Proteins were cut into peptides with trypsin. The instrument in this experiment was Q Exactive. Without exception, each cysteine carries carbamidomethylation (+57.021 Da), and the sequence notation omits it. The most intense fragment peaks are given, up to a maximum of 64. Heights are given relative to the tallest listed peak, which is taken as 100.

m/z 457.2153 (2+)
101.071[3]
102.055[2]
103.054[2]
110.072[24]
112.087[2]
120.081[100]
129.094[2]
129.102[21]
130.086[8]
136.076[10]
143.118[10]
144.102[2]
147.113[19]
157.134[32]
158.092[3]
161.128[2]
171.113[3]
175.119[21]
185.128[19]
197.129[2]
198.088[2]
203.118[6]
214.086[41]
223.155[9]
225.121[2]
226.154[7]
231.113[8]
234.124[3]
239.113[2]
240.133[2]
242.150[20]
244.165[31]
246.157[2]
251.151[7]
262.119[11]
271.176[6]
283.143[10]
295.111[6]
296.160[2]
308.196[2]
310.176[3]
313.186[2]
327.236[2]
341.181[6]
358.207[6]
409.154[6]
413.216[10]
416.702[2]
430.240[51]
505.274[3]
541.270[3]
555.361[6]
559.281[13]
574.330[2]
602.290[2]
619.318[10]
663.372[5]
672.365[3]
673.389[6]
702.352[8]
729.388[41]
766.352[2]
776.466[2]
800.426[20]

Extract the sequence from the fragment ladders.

Precursor m/z 457.2153, charge 2+, neutral mass 912.416 Da.

Starting from water plus a proton (19.018), the y series reads from the C-terminus:
y1 147.113: +128.095 = K
y2 244.165: +97.052 = P
y3 358.207: +114.042 = N
y4 505.274: +147.067 = F
y5 619.318: +114.044 = N
y6 766.352: +147.034 = M(+15.99)
From the last y ion to the whole peptide (MH+): 147.07 = F

The b series goes from the N-terminus, and its starting value is a proton (1.007):
b2 295.111: +294.104 = maybe F + M(+15.99), or M + Y; order not shown
b3 409.154: +114.043 = N

The matching sequence is FM(ox)NFNPK, which has a calculated mass of 912.416 Da.

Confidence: 99%
Assignments:
147.113  y1
244.165  y2
358.207  y3
505.274  y4
619.318  y5
766.352  y6
295.111  b2
409.154  b3
129.102  y1-H2O
130.086  y1-NH3
226.154  y2-H2O
341.181  y3-NH3
602.290  y5-NH3
702.352  y6-CH4SO
231.113  b2-CH4SO
120.081  Imm-F